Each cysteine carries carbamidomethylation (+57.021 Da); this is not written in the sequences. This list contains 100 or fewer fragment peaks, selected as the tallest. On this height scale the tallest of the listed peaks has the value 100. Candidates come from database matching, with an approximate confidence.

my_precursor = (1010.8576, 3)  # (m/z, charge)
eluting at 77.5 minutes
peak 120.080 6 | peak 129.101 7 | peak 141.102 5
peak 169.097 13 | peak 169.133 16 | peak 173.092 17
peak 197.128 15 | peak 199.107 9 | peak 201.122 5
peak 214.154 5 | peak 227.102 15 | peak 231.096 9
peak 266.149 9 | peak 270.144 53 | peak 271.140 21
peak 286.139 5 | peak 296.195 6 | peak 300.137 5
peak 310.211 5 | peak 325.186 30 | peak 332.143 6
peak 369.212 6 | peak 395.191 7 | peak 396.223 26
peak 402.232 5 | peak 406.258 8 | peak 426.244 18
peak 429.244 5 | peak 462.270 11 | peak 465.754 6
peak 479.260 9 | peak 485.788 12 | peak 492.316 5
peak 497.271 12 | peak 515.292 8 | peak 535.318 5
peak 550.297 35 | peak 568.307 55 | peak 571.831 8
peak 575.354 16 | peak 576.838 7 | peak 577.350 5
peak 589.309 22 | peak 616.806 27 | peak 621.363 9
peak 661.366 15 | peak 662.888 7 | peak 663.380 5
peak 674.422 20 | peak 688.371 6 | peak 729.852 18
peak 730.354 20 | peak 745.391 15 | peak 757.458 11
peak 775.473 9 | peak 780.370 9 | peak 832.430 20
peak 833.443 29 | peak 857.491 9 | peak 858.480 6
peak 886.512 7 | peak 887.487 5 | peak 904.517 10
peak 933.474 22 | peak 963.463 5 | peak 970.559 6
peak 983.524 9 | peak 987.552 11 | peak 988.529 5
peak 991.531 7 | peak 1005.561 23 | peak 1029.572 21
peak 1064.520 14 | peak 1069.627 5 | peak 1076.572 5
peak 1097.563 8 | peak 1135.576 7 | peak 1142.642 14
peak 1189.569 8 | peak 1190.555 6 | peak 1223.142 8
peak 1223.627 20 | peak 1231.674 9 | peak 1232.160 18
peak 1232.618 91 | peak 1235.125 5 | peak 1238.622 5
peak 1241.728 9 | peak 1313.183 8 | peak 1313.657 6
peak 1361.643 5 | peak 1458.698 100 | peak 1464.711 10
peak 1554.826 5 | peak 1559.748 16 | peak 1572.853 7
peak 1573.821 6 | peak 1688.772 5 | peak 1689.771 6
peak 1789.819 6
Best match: TAPVQAPPAPVIVTETPEPAMTSGVYRPPG
Reliability: 99%
Modifications: none | Molecular formula: C136H216N34O42S | Mass error: -0.7 ppm | Explained intensity: 69% | Cleavages seen: 21 of 29 | Protein: Protein CDV3 homolog (CDV3, Q9UKY7) | Protein's organism: Homo sapiens | Measured neutral mass: 3029.551 Da | Order not fixed by the main ion series: T1-A2, P7-A9, P10-V11, P19-A20, R27-G30
Ion assignments: 426.244 y4, 589.309 y5, 688.371 y6, 745.391 y7, 832.430 y8, 933.474 y9, 1064.520 y10, 1232.618 y12, 616.806 y12++, 1361.643 y13, 1458.698 y14, 729.852 y14++, 1559.748 y15, 780.370 y15++, 1688.772 y16, 1789.819 y17, 173.092 b2, 270.144 b3, 369.212 b4, 497.271 b5, 568.307 b6, 833.443 b9, 1029.572 b11, 1142.642 b12, 1241.728 b13, 1572.853 b16, 1223.142 y24-H2O++, 1223.627 y24-NH3++, 479.260 b5-H2O, 550.297 b6-H2O, 1554.826 b16-H2O, 141.102 int. AP-CO, 169.097 int. AP, 169.133 int. PV-CO, 197.128 int. PV, 199.107 int. TP, 201.122 int. VT, 227.102 int. PE, 231.096 int. TE, 266.149 int. APP, 300.137 int. PAM, 310.211 int. PVI, 325.186 int. PVQ, 332.143 int. TET, 395.191 int. PEPA, 396.223 int. APVQ, 462.270 int. PPAPV, 575.354 int. PPAPVI, 730.354 y14++ isotope, 1689.771 y16 isotope

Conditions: Sample species: Homo sapiens. The fragmentation method was HCD.